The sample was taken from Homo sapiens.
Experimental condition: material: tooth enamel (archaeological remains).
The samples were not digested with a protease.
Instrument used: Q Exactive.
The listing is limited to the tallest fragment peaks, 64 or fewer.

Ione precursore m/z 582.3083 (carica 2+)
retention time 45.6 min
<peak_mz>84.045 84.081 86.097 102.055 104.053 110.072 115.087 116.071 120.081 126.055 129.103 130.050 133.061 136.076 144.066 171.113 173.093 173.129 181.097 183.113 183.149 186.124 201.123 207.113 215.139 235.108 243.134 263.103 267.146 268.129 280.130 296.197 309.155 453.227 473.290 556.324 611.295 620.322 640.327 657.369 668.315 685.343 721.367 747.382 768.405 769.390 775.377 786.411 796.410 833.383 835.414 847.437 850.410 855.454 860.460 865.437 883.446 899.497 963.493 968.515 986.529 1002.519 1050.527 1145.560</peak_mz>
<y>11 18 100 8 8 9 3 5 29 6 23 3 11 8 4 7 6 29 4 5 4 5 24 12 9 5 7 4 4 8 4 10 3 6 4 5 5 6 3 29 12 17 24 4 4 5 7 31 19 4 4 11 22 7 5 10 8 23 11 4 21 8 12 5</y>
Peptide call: LSLETM(ox)RQLG [0.99]
Mods: oxidation on M6
Elemental formula: C48H86N14O17S
Monoisotopic mass: 1162.6016 Da
Precursor mass error: +0.4 ppm
Share of listed intensity explained: 55%
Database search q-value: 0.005
Protein: Ameloblastin (AMBN, Q9NP70)
Location: 42-51
Marked peaks:
immonium L/I 86.097
y7-CH4SO 786.411
a2 173.129
y6-CH4SO 657.369
b2 201.123
y6 721.367
y8-CH4SO 899.497
y7 850.410
y9-CH4SO 986.529
y9 1050.527
immonium E-H2O 84.045
b7 847.437
y8 963.493
b3-H2O 296.197
immonium E 102.055
immonium M 104.053
y2-H2O 171.113
y5 620.322
y5-CH4SO 556.324
b2-H2O 183.113
y7-NH3 833.383